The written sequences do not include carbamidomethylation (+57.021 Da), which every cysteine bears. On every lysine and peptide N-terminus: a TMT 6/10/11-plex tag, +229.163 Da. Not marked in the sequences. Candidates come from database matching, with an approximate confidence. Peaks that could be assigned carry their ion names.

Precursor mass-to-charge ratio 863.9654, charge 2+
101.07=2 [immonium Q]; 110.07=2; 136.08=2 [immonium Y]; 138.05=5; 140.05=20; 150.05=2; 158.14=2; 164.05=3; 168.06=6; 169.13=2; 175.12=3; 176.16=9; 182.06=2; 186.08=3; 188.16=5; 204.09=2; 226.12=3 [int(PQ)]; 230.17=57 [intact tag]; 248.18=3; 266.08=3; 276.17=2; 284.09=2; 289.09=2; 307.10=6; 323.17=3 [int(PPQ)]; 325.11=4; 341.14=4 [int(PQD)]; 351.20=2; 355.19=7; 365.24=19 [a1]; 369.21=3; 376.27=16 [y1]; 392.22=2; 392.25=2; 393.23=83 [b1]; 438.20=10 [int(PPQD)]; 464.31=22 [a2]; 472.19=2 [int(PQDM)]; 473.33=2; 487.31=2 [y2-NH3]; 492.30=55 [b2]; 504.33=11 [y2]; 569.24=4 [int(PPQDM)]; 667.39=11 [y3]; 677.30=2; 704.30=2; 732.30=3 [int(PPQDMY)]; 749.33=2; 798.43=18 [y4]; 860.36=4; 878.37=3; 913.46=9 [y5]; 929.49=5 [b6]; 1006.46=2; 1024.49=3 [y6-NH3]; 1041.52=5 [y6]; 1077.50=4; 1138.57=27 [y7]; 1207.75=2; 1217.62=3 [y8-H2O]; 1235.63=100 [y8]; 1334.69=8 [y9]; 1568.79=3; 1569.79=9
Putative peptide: YVPPQDMYQK
Match confidence: very high, 99%
Chemical formula: C74[13C]8H125N15[15N]2O21S
Calculated mass: 1725.9166 Da
Bonds covered: 9 of 9
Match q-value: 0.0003
Observed mass: 1725.916 Da
Order not shown by the fragments: none

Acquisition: Sample species: Nematostella vectensis. Conditions of this sample: material: decellularized mesoglea (extracellular matrix). Digestion protease: trypsin. MS instrument: Q Exactive.